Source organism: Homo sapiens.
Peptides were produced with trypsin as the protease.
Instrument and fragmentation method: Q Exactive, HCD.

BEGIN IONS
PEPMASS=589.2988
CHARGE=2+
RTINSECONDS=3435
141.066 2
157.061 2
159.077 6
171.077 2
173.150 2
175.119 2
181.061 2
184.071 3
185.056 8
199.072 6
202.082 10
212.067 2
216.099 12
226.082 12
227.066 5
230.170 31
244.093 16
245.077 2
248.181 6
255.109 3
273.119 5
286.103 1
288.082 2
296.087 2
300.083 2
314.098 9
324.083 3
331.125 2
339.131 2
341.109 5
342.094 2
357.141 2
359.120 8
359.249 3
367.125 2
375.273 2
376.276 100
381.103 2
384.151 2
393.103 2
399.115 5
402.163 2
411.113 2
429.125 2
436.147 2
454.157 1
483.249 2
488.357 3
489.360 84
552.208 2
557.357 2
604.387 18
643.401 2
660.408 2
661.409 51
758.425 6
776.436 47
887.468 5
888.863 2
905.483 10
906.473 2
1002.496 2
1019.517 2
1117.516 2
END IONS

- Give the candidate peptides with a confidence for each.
  * ASNEDGDIK[+229.1629]	high

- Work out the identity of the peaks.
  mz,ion
376.276,y1
489.360,y2
604.387,y3
661.409,y4
776.436,y5
905.483,y6
1019.517,y7
159.077,b2
273.119,b3
402.163,b4
359.249,y1-NH3
643.401,y4-H2O
758.425,y5-H2O
887.468,y6-H2O
1002.496,y7-NH3
141.066,b2-H2O
255.109,b3-H2O
384.151,b4-H2O
184.071,int SN-H2O
202.082,int SN
216.099,int NE-CO
226.082,int NE-H2O
227.066,int ED-H2O
244.093,int NE
245.077,int ED
288.082,int DGD
331.125,int SNE
341.109,int NED-H2O
359.120,int NED
230.170,cleaved tag

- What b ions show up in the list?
  b2, b3 and b4.

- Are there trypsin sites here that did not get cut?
  The peptide contains none.